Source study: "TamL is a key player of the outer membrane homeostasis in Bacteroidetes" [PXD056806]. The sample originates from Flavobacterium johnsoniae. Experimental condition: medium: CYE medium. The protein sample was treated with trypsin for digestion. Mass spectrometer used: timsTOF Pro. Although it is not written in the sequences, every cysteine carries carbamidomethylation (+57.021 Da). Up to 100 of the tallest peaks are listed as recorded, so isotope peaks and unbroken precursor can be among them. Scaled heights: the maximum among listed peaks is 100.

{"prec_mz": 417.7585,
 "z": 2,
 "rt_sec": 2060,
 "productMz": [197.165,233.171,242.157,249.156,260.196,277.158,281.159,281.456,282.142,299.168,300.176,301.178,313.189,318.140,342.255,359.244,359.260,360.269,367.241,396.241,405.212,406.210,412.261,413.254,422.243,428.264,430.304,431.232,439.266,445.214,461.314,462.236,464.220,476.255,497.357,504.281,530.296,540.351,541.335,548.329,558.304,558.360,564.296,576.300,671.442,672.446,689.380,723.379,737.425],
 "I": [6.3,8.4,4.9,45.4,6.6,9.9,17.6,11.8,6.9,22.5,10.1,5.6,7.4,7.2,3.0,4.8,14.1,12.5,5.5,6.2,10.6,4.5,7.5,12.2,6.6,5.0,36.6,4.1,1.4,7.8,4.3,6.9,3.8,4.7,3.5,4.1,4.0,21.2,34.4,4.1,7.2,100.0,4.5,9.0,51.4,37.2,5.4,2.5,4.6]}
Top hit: YIQAVLK
Chance of being right: 0.99
Monoisotopic mass: 833.5011 Da | Mass error: +1.6 ppm | Bond coverage: 5 of 6 | Stretches of unproven order: L6-K7
Ions assigned: 558.360 [y5+], 671.442 [y6+], 249.156 [a2+], 672.446 [y6+ M+1], 430.304 [y4+], 541.335 [y5-NH3+], 299.168 [int QAV], 359.260 [y3+], 405.212 [b3+], 277.158 [b2+], 313.189 [int IQA], 260.196 [y2+], 476.255 [b4+]